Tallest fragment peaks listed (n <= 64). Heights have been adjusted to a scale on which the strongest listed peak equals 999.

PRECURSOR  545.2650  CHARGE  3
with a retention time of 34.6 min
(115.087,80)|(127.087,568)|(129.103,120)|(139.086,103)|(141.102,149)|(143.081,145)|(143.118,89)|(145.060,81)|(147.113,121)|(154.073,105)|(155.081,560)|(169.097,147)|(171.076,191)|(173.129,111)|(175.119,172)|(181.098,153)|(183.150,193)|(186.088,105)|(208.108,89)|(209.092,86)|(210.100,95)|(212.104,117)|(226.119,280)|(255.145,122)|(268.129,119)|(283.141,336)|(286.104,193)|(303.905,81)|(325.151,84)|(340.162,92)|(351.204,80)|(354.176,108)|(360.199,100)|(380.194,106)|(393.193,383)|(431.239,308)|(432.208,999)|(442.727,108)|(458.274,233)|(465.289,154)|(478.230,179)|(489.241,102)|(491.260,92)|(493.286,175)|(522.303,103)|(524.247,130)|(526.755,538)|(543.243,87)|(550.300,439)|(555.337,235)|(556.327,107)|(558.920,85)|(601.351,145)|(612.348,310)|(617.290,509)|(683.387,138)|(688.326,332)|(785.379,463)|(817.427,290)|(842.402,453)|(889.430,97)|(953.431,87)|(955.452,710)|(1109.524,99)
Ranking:
* GPAGP(ox)IGP(ox)P(ox)GPAGQP(ox)GDK	very low, 35%
Peak identities: 127.087 (a2), 129.103 (y1-H2O), 141.102 (internal-PA-CO), 143.081 (internal-GP(ox)-CO), 147.113 (y1), 155.081 (b2), 169.097 (internal-PA), 171.076 (internal-GP(ox)), 186.088 (internal-GQ), 208.108 (b3-H2O), 226.119 (b3), 255.145 (a4), 268.129 (internal-P(ox)GP), 283.141 (b4), 286.104 (internal-P(ox)GD), 354.176 (internal-PAGQ), 393.193 (y8(2+)), 432.208 (y4), 478.230 (y10(2+)), 491.260 (b6-H2O), 524.247 (internal-P(ox)GPAGQ), 543.243 (y5-NH3), 617.290 (y6), 688.326 (y7), 785.379 (y8), 842.402 (y9), 955.452 (y10)

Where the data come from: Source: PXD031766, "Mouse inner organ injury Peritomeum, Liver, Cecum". The biological source of the sample is Mus musculus. Sample conditions: strain: C57BL/6J; genotype: wild type; material: peritoneum; site: distant wound; treatment: surface matrix labeling with NHS-biotin and distant injury; time: 24 hours post injury; extract: streptavidin pulldown of biotin-labeled matrix. Proteolysis was carried out with trypsin. Run on Q Exactive HF, fragmented with HCD.